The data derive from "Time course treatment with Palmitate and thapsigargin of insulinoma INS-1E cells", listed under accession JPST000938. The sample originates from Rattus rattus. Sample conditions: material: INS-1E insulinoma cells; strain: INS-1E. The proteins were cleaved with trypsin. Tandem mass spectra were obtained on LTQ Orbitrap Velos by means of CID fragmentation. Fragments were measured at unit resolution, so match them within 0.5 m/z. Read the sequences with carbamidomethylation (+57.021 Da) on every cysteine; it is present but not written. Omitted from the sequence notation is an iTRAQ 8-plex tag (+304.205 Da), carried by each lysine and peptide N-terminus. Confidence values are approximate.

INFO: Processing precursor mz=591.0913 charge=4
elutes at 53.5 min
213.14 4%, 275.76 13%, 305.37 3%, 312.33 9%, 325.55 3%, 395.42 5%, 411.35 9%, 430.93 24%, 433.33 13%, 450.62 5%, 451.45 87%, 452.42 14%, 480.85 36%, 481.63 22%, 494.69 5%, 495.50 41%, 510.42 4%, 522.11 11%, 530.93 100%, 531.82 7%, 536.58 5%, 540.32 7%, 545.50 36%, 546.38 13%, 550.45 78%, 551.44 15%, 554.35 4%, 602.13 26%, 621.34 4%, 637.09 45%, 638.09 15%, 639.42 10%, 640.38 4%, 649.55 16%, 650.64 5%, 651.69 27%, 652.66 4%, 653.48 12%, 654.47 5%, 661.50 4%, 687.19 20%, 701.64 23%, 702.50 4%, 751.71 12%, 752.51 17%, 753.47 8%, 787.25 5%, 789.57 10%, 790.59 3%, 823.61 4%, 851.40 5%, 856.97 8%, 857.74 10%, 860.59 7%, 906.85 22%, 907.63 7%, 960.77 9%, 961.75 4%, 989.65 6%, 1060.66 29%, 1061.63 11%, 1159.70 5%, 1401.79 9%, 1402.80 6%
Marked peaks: {"y(1)": 451.45, "y(2)": 550.45, "y(2)^2": 275.76, "y(3)": 649.55, "y(3)^2": 325.55, "y(6)": 960.77, "y(6)^2": 480.85, "y(7)^2": 545.50, "y(8)^2": 602.13, "y(9)^2": 651.69, "y(10)^2": 687.19, "y(11)^2": 751.71, "y(12)^2": 787.25, "b(1)": 433.33, "b(3)": 661.50, "b(4)": 789.57, "b(5)": 860.59, "b(5)^2": 430.93, "b(6)": 989.65, "b(6)^2": 495.50, "b(7)": 1060.66, "b(7)^2": 530.93, "b(8)": 1159.70, "b(9)^2": 637.09, "b(10)": 1401.79, "b(10)^2": 701.64, "b(13)^2": 856.97, "b(14)^2": 906.85, "y(1) M+1": 452.42, "y(2) M+1": 551.44, "y(3) M+1": 650.64, "b(4) M+1": 790.59, "y(6) M+1": 961.75, "b(7) M+1": 1061.63, "b(10) M+1": 1402.80}
First choice: QLDQAEAVLEPDVVVK (near certain, 99%)
Molecular formula: C91[13C]14H177N25[15N]2O33
Precursor error: -2.2 ppm
Explained intensity: 78%
Backbone bonds with an ion: 12 of 15